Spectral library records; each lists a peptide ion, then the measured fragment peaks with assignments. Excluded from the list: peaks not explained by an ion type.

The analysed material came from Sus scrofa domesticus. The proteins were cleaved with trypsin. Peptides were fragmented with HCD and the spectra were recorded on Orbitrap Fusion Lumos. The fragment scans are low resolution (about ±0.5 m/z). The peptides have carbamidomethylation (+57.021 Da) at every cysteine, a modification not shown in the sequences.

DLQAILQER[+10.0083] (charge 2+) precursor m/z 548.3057
739.31 = 100 y6
201.13 = 80 a2
555.33 = 79 y4
668.30 = 50 y5
740.29 = 48 y6 13C
428.15 = 42 b4
867.39 = 36 y7
893.37 = 32 b8-H2O
357.10 = 29 b3
229.16 = 29 b2
442.17 = 24 y3
669.35 = 22 y5 13C
868.47 = 19 y7 13C
185.09 = 18 y1
636.23 = 16 b6-H2O
541.20 = 16 b5
556.31 = 12 y4 13C
Probability: 0.99

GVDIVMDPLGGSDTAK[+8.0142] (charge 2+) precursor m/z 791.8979
853.38 = 100 y9
272.20 = 78 b3
854.42 = 59 y9 13C
1099.35 = 57 y11
385.16 = 53 b4
968.36 = 47 y10
357.18 = 46 a4
1198.42 = 43 y12
969.43 = 37 y10 13C
643.24 = 35 y7
484.31 = 24 b5
456.21 = 23 a5
625.33 = 15 y7-H2O
586.24 = 14 y6
157.07 = 14 b2
644.41 = 14 y7 13C
386.23 = 12 b4 13C
Probability: 0.99